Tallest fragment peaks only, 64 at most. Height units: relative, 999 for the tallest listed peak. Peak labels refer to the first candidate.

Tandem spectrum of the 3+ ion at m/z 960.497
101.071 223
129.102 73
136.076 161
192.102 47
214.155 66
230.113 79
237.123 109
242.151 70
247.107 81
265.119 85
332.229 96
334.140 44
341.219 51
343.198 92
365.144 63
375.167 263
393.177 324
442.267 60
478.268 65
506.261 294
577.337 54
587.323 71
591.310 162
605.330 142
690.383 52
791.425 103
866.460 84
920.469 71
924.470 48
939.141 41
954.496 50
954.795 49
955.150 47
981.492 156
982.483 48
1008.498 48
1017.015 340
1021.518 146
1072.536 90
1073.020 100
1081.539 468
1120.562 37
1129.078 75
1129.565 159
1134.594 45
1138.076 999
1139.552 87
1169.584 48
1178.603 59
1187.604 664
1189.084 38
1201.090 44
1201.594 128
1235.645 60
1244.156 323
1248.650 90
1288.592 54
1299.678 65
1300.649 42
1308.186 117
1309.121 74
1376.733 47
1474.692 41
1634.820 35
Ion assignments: 332.229 [y3+ +KGK], 591.310 [y6+ +GSD], 690.383 [y7+ +V], 791.425 [y8+ +T], 920.469 [y9+ +E], 1021.518 [y10+ +T], 1134.594 [y11+ +L], 1248.650 [y12+ +N], 1376.733 [y13+ +K], 1634.820 [y15+ +EE], 924.470 [y17++ +NV], 981.492 [y18++ +N], 1017.015 [y19++ +A], 1081.539 [y20++ +E], 1138.076 [y21++ +L], 1187.604 [y22++ +V], 1244.156 [y23++ +L], 1308.186 [y24++ +Q], 265.119 [b2+ +YT], 393.177 [b3+ +Q], 506.261 [b4+ +L], 605.330 [b5+ +V], 129.102 [y1-H2O+], 1008.498 [y19-NH3++], 1072.536 [y20-H2O++], 1073.020 [y20-NH3++], 1129.078 [y21-H2O++], 1178.603 [y22-H2O++], 1235.645 [y23-NH3++], 1299.678 [y24-NH3++], 247.107 [b2-H2O+], 375.167 [b3-H2O+], 587.323 [b5-H2O+], 1129.565 [b10-NH3+], 237.123 [a2+], 478.268 [a4+], 577.337 [a5+], 954.496 [parent-H2O+++], 214.155 [internal QL-CO], 230.113 [internal TQ], 242.151 [internal QL], 341.219 [internal QLV], 343.198 [internal TQL], 442.267 [internal TQLV], 101.071 [imm(Q)], 136.076 [imm(Y)]
Best candidate: YTQLVLEANNVEEKNLTETVGSDKGK, 99%
PTMs: none
Theoretical neutral mass: 2878.4560 Da
Share of listed intensity explained: 87%
Backbone bonds with an ion: 18 of 25
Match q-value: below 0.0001
Protein: DNA topoisomerase 1 (topA, F0RCB6)
Residues: 489-514
Protein's organism: Cellulophaga lytica
Measured neutral mass: 2878.469 Da

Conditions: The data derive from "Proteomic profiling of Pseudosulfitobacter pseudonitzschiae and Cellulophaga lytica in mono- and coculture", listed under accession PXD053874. Species in the dataset: Cellulophaga lytica and Pseudosulfitobacter pseudonitzschiae. Recorded for this sample: material: cells from agar colonies; medium: RMAR agar (1.2% agar). Cleaved with trypsin. Which instrument and fragmentation? Orbitrap Exploris 480 and HCD.